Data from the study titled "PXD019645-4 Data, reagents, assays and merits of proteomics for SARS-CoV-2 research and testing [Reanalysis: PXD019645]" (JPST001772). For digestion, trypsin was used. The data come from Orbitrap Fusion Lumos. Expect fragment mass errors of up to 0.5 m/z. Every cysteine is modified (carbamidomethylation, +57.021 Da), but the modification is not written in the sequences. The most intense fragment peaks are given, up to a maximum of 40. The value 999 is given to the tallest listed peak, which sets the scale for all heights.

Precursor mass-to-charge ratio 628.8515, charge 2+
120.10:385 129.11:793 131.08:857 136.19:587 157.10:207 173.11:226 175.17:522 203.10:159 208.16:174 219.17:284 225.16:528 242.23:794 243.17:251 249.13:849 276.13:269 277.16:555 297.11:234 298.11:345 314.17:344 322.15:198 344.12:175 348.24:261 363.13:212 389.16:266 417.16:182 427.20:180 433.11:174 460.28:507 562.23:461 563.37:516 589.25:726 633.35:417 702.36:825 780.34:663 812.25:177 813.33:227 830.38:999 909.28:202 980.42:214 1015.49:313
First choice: LQGQQLEALTR
Assignment confidence: near certain
Elemental formula: C53H93N17O18
Precursor mass error: -0.0 ppm
Intensity explained: 43%
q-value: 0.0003
Measured neutral mass: 1255.688 Da
Order not fixed by the main ion series: L1-Q2, G3-Q4
Explained peaks:
830.38,y7
702.36,y6
242.23,b2
589.25,y5
780.34,b7-NH3
225.16,b2-NH3
175.17,y1
460.28,y4
1015.49,y9
276.13,y2
389.16,y3
813.33,y7-NH3
157.10,y1-H2O
427.20,b4